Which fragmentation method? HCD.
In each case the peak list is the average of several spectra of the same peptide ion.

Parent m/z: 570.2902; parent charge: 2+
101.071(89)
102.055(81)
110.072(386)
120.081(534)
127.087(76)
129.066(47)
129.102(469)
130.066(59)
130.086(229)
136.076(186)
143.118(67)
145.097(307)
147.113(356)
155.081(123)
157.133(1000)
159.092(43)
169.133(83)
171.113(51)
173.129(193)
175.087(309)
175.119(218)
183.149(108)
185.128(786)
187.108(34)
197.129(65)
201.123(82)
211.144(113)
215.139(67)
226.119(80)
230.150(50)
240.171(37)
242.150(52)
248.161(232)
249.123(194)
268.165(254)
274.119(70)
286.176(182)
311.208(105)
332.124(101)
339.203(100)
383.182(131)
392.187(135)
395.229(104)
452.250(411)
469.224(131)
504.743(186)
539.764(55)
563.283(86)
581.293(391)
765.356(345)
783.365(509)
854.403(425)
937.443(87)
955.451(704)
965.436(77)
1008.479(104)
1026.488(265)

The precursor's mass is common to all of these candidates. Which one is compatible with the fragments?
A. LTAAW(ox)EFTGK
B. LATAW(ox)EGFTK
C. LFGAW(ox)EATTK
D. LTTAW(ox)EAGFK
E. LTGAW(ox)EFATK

It's B: LATAW(ox)EGFTK.

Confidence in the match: 99%
Assignments: imm. E at 102.055; imm. F at 120.081; y1-H2O at 129.102; y1-NH3 at 130.086; y1 at 147.113; a2 at 157.133; imm. W at 159.092; b2 at 185.128; y2-H2O at 230.150; y2 at 248.161; internal FT at 249.123; b3-H2O at 268.165; internal AW(ox) at 274.119; b3 at 286.176; internal W(ox)E at 332.124; b4-H2O at 339.203; y6-H2O²⁺ at 383.182; y6²⁺ at 392.187; y3 at 395.229; y4 at 452.250; y8-H2O²⁺ at 469.224; y9-H2O²⁺ at 504.743; y5-H2O at 563.283; y5 at 581.293; y6-H2O at 765.356; y6 at 783.365; y7 at 854.403; y8-H2O at 937.443; y8 at 955.451; y9-H2O at 1008.479; y9 at 1026.488